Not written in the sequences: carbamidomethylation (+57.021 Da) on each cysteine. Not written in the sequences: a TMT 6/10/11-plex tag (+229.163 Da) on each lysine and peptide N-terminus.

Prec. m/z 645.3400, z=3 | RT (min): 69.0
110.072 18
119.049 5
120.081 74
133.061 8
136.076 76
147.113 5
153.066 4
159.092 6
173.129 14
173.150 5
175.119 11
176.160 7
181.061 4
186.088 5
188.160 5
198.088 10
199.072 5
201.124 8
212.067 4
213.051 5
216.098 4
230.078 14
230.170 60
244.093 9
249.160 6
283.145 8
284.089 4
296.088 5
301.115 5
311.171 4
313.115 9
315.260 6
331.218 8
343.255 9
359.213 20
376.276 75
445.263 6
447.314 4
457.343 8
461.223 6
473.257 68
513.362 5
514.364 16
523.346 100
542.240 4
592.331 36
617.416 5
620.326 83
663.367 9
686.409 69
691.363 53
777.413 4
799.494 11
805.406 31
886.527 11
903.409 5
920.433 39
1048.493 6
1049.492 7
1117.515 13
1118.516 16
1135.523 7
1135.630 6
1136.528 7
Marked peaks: 120.081 (imm(F)) | 136.076 (imm(Y)) | 173.129 (internal SL-CO) | 186.088 (internal AN) | 198.088 (internal QS-H2O) | 201.124 (internal SL) | 216.098 (internal QS) | 230.078 (internal ND) | 230.170 (tag ion) | 244.093 (internal DQ) | 301.115 (internal AND) | 331.218 (a1) | 359.213 (b1) | 376.276 (y1) | 445.263 (a2) | 473.257 (b2) | 523.346 (y2) | 592.331 (a3) | 620.326 (b3) | 663.367 (a4) | 686.409 (y3) | 691.363 (b4) | 777.413 (a5) | 799.494 (y4) | 805.406 (b5) | 886.527 (y5) | 903.409 (b6-NH3) | 920.433 (b6) | 1048.493 (b7) | 1049.492 (b7 13C) | 1117.515 (b8-H2O) | 1118.516 (b8-H2O 13C) | 1135.523 (b8) | 1136.528 (b8 13C)
Interpretation: ENFANDQSLYFK (99%)
PTMs: only the fixed ones
Formula: C83[13C]8H134N18[15N]2O26
Calculated mass: 1932.9987 Da
Error: -0.3 ppm
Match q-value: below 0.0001
Measured neutral mass: 1932.998 Da
Residues whose order the peaks leave open: none

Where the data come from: The biological source of the sample is Drosophila melanogaster. Sample details: extract: iPOND streptavidin pull-down of EdU-labelled nascent chromatin; multiplexed conditions: EdU pulse and thymidine chase replicates. Enzyme: trypsin. Dissociation method: HCD.